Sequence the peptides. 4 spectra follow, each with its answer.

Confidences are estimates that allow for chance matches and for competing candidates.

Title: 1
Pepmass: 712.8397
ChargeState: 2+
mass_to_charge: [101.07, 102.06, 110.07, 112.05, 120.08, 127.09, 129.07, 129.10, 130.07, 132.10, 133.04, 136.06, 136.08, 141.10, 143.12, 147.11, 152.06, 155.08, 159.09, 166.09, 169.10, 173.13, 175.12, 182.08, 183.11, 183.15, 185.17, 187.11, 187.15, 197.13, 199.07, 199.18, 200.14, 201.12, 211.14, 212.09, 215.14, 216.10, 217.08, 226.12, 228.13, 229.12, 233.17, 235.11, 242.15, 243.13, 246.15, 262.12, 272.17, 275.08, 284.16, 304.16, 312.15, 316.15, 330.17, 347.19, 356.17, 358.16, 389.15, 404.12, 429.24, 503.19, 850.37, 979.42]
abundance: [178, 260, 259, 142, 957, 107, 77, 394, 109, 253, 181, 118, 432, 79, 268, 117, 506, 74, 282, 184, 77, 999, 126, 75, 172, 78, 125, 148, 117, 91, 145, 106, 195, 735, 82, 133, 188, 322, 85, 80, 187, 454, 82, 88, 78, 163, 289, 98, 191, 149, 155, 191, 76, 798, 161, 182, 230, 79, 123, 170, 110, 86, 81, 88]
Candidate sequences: {"SLDLFNC[Carbamidomethyl]EVTNL": 0.99}
Calculated mass: 1423.6653 Da | Measured neutral mass: 1423.665 Da
Fragment assignments: 132.10 [y1]; 246.15 [y2]; 347.19 [y3]; 201.12 [b2]; 316.15 [b3]; 429.24 [b4]; 850.37 [b7]; 979.42 [b8]; 228.13 [y2-H2O]; 229.12 [y2-NH3]; 330.17 [y3-NH3]; 183.11 [b2-H2O]; 173.13 [a2]; 389.15 [internal C[Carbamidomethyl]EV]; 404.12 [internal NC[Carbamidomethyl]E]; 102.06 [E immonium]; 120.08 [F immonium]; 133.04 [C(cam) immonium]

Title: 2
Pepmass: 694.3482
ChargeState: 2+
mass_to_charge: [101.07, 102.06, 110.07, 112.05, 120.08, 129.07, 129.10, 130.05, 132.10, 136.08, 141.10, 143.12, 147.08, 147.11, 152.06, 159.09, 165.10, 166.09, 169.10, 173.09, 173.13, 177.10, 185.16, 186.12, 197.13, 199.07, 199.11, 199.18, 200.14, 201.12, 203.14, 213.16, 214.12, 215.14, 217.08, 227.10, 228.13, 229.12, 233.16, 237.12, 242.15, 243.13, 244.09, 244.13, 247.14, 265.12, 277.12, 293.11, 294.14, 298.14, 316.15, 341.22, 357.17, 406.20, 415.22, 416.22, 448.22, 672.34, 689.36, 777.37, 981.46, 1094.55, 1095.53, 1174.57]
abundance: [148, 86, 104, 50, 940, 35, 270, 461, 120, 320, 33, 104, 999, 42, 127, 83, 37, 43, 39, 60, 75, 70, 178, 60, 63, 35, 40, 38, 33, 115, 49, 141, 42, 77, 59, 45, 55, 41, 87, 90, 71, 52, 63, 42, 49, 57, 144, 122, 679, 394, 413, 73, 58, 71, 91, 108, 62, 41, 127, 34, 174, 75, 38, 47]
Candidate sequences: {"GFKDQIYEIFQ": 0.95}
Calculated mass: 1386.6820 Da | Measured neutral mass: 1386.682 Da
Fragment assignments: 147.08 [y1]; 294.14 [y2]; 448.22 [b4]; 689.36 [b6]; 981.46 [b8]; 1094.55 [b9]; 129.07 [y1-H2O]; 130.05 [y1-NH3]; 277.12 [y2-NH3]; 672.34 [b6-NH3]; 177.10 [a2]; 215.14 [internal EI-CO]; 242.15 [internal QI]; 243.13 [internal EI]; 244.09 [internal DQ]; 244.13 [internal KD]; 265.12 [internal YE-CO]; 293.11 [internal YE]; 357.17 [internal DQI]; 406.20 [internal IYE]; 101.07 [Q immonium]; 102.06 [E immonium]; 120.08 [F immonium]; 136.08 [Y immonium]

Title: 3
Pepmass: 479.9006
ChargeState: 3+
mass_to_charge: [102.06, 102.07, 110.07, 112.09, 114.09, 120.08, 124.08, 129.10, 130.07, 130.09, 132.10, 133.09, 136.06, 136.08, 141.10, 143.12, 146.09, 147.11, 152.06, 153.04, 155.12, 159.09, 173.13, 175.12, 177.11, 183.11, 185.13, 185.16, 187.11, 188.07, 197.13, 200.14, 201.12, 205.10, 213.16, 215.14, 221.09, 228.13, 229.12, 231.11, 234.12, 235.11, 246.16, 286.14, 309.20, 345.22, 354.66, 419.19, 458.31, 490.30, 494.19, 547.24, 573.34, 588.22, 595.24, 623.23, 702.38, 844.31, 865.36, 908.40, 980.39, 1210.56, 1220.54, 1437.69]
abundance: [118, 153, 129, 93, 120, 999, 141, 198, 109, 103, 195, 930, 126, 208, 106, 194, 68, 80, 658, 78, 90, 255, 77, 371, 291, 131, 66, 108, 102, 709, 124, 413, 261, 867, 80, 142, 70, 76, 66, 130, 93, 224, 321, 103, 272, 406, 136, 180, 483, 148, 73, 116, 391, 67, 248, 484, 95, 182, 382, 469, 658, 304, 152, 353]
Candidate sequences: {"NIVEEIEDLVAR + a calcium ion in place of two protons (+37.947 Da) (site open)": 0.90}
Measured neutral mass: 1436.680 Da
Fragment assignments: 175.12 [y1]; 246.16 [y2]; 345.22 [y3]; 458.31 [y4]; 573.34 [y5]; 702.38 [y6]; 1210.56 [y10]; 228.13 [b2]; 623.23 [b5]; 865.36 [b7]; 980.39 [b8]; 547.24 [y9-H2O++]; 200.14 [a2]; 595.24 [a5]; 1437.69 [parent]; 102.06 [E immonium]; 112.09 [R-NH3 immonium]

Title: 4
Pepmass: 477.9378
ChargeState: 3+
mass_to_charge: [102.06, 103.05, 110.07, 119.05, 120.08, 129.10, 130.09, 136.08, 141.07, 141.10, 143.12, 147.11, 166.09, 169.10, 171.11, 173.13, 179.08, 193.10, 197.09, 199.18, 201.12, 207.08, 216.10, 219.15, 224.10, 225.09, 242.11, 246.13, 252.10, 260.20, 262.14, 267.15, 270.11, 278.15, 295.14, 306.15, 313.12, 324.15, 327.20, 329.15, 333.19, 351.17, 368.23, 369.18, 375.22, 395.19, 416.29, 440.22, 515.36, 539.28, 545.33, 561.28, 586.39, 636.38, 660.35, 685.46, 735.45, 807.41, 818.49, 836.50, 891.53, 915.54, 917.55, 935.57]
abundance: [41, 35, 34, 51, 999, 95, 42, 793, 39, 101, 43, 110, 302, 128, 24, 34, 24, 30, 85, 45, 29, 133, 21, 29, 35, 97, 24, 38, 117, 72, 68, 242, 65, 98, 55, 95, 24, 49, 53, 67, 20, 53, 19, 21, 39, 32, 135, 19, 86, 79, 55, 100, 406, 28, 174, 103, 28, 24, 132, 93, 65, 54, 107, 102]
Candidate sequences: {"KVTHAVVTVPAYF": 0.99}
Calculated mass: 1430.7922 Da | Measured neutral mass: 1430.792 Da
Fragment assignments: 166.09 [y1]; 329.15 [y2]; 636.38 [b6]; 735.45 [b7]; 368.23 [b7++]; 836.50 [b8]; 935.57 [b9]; 818.49 [b8-H2O]; 917.55 [b9-H2O]; 141.10 [internal PA-CO]; 143.12 [internal AV-CO]; 169.10 [internal PA]; 171.11 [internal AV]; 173.13 [internal VT-CO]; 201.12 [internal VT]; 110.07 [H immonium]; 120.08 [F immonium]; 136.08 [Y immonium]

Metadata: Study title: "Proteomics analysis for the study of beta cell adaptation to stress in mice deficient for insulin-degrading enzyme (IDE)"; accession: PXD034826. The analysed material came from Mus musculus. Islets (~100 per mouse) lysed in RIPA, ethanol-precipitated, reduced/alkylated (TCEP/CAA), trypsin digested; nanoLC on 50 cm C18 column, 180 min gradient, Q Exactive Plus, top-10 data-dependent HCD, triplicate injections. Digested with trypsin. These are deconvoluted peaks, so an ion of higher charge, the precursor included, can appear at its 1+ m/z.